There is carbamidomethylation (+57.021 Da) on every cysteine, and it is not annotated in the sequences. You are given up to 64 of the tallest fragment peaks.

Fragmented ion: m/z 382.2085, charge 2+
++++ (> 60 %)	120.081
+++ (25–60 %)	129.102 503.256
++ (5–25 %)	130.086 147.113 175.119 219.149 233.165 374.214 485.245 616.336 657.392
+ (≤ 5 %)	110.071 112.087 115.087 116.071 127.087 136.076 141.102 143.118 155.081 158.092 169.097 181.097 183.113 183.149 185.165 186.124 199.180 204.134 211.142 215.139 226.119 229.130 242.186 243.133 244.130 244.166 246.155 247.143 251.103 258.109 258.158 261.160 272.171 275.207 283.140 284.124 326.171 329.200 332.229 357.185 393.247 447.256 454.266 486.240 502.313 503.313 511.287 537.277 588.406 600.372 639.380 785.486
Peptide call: KDKMGGK
Probability: 0.90
Lower-ranked matches: -
Elemental formula: C31H58N10O10S
Calculated mass: 762.4058 Da
Error: -4.4 ppm
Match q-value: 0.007
Protein match: Dynein axonemal assembly factor 19 (DNAAF19, Q8IW40)
Position in protein: 62-68
Protein's organism: Homo sapiens
Measured neutral mass: 762.402 Da
Marked peaks:
129.102,y1-H2O+
130.086,y1-NH3+
147.113,y1+
186.124,y2-H2O+
204.134,y2+
226.119,b2-H2O+
243.133,b4-H2O++
244.130,b2+
261.160,y3+
485.245,b4-H2O+
486.240,b4-NH3+
503.256,b4+

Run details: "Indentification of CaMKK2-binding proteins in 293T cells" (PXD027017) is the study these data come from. Organism: Homo sapiens. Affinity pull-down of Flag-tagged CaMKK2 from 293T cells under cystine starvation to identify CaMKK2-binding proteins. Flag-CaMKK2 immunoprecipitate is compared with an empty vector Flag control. Recorded for this sample: strain: HEK293T; material: cells; genotype: overexpression of Flag-CaMKK2; treatment: pull-down with bait Flag-CaMKK2; extract: anti-Flag immunoprecipitate. Proteolysis: trypsin. Mass spectrometer: Q Exactive. Fragmentation method: HCD.